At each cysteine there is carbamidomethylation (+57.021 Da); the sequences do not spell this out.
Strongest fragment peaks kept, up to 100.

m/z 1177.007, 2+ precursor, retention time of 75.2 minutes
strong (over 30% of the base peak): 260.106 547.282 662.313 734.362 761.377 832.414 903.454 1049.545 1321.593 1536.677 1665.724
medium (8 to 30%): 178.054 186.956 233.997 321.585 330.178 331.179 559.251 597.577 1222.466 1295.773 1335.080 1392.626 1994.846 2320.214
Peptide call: AGMVEAEEGSASDSEAAVDGQQSK [confident, 99%]
Molecular formula: C92H149N27O43S
Calculated mass: 2352.0023 Da
Matched intensity: 66%
Taxon: Leishmania tarentolae
Measured neutral mass: 2351.999 Da
Order not fixed by the main ion series: A1-M3, E5-A6, G9-S10, S12-E15, G20-K24
Identified fragments:
| m/z | ion |
|---|---|
| 260.106 | b(3)+ |
| 547.282 | y(5)+ |
| 559.251 | b(6)+ |
| 662.313 | y(6)+ |
| 761.377 | y(7)+ |
| 832.414 | y(8)+ |
| 903.454 | y(9)+ |
| 1321.593 | y(13)+ |
| 1392.626 | y(14)+ |
| 1536.677 | y(16)+ |
| 1665.724 | y(17)+ |
| 1994.846 | y(20)+ |

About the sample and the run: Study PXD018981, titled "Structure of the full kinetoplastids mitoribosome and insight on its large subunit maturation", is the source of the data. The study covers Leishmania tarentolae and Trypanosoma cruzi cruzi. The digest was prepared with trypsin. Instrument: Q Exactive, HCD.